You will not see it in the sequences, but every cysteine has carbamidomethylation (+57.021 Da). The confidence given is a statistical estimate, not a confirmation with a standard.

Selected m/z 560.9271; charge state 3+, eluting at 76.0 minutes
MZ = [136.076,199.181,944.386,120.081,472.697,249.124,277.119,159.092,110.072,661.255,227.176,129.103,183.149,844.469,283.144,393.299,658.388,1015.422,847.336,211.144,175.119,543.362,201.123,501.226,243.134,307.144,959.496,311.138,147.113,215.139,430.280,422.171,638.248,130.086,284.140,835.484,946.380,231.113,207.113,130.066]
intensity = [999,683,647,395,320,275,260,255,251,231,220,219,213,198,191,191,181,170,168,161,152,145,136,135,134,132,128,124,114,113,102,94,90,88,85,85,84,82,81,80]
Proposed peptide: LLEFYAPWCGHCK (0.50) / LIEFYAPWCGHCK (0.50)
The sequence fits with Ile and with Leu.
Precursor neutral mass: 1679.759 Da
Peak assignments under the best match: 110.072: imm(H); 120.081: imm(F); 129.103: y1-H2O; 130.086: y1-NH3; 136.076: imm(Y); 147.113: y1; 159.092: imm(W); 199.181: a2; 215.139: int. LE-CO; 227.176: b2; 243.134: int. LE; 249.124: int. EF-CO; 277.119: int. EF; 283.144: int. FY-CO; 284.140: int. PW; 307.144: y2; 311.138: int. FY; 472.697: y7++; 501.226: y4; 638.248: int. PWCGH; 661.255: y5; 847.336: y6; 944.386: y7; 1015.422: y8

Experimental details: The sample derives from Homo sapiens. Sample conditions: material: liver tissue; method: LC-MS/MS, Q Exactive HF. Spectra were acquired by HCD fragmentation.